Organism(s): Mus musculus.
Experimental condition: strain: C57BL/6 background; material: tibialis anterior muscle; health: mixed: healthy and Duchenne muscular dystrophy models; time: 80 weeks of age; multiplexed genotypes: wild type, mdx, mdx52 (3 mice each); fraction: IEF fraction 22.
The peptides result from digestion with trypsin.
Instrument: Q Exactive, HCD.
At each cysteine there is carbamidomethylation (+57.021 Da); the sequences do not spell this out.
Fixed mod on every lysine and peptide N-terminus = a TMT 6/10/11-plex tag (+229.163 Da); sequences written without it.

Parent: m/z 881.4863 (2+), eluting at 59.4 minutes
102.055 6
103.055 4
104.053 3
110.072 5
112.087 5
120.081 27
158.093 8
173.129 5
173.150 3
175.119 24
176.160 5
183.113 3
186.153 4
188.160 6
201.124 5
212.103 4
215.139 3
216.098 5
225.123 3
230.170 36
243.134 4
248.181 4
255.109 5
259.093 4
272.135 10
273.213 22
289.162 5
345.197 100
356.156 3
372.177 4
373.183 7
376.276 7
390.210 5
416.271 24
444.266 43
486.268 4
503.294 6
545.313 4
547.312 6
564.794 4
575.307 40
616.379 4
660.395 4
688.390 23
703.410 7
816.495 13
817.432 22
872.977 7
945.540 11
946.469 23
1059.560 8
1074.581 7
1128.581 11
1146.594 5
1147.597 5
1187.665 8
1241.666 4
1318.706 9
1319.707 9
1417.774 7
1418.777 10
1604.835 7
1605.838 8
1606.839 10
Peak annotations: b1 345.197; b2 444.266; b3 575.307; cleaved tag 230.170; a2 416.271; y1 175.119; b4 688.390; b6 946.469; b5 817.432; y7 816.495; y8 945.540; b8-18 1128.581; y12+i 1418.777; y2-17 272.135; y11+i 1319.707; y11 1318.706; b7 1059.560; y1-17 158.093; y10 1187.665; y12 1417.774; y9 1074.581; p-17(2+) 872.977; y3-17 373.183; y6 703.410; y4 503.294; a3 547.312; imm. E 102.055; int. LS-28 173.129; y2 289.162; y3 390.210; b8+i 1147.597; int. TN 216.098; imm. R-17 112.087; int. LS 201.124; b8 1146.594; a4 660.395; b9-18 1241.666; int. EE 259.093; y5 616.379; y4-17 486.268; int. LE 243.134; int. LEE 372.177; int. LT 215.139; int. LS-18 183.113; imm. M 104.053; int. LE-18 225.123
Best hit: DVMLEELSLLTNR - very high
Modified residues: only the fixed ones; Calculated mass: 1760.9545 Da; Intensity explained: 81%; Bonds covered: 12 of 12; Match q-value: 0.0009; Protein match: Myozenin-1 (Myoz1, Q9JK37); Species: Mus musculus; Order not fixed by the main ion series: none